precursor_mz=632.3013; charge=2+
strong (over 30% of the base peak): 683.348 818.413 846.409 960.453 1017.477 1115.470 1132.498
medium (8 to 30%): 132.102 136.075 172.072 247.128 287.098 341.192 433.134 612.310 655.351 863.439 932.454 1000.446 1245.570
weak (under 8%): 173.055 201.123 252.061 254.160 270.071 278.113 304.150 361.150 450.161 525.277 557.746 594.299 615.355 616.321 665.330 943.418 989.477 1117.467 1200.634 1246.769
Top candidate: SPRPSSAYNGDL
Est. probability: 0.99
Intensity explained: 90% | Bonds covered: 8 of 11 | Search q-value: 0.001 | Protein: Enhancer of mRNA-decapping protein 4 (EDC4, Q6P2E9) | Location: 33-44 | Order taken from the database: S1-R3, P4-S5
Explained peaks: 132.102 = y(1) | 136.075 = imm(Y) | 172.072 = internal-NG | 173.055 = internal-GD | 247.128 = y(2) | 254.160 = internal-PR | 278.113 = internal-YN | 287.098 = internal-NGD | 304.150 = y(3) | 341.192 = b(3) | 450.161 = internal-YNGD | 525.277 = b(5) | 557.746 = b(11)-H2O^2 | 594.299 = b(6)-H2O | 612.310 = b(6) | 655.351 = a(7) | 665.330 = b(7)-H2O | 683.348 = b(7) | 818.413 = a(8) | 846.409 = b(8) | 932.454 = a(9) | 943.418 = b(9)-NH3 | 960.453 = b(9) | 989.477 = a(10) | 1000.446 = b(10)-NH3 | 1017.477 = b(10) | 1115.470 = b(11)-NH3 | 1132.498 = b(11)

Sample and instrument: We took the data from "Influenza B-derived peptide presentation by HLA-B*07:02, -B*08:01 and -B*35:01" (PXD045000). Sample organism: Homo sapiens. Which protease was used? None; the peptides were measured undigested. Note that the instrument was Q Exactive.